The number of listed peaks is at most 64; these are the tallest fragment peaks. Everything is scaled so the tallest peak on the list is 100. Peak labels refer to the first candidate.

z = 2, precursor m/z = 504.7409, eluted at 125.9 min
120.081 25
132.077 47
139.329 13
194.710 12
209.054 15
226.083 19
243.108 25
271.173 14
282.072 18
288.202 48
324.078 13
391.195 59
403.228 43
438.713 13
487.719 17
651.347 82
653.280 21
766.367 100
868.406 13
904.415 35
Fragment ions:
766.367: y6
651.347: y5
288.202: y2
243.108: b2
226.083: b2-17
271.173: y2-17
438.713: y7-18(2+)
Best match: NQDYEALR (prob. 70%) or none of these (prob. 30%)
Precursor neutral mass: 1007.467 Da

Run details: Derived from Homo sapiens. Sample conditions: material: L-PRF conditioned medium; extract: conditioned medium, 3 kDa ultrafiltration. Enzyme used for proteolysis: trypsin. Instrument: LTQ Orbitrap Elite; fragmentation: HCD.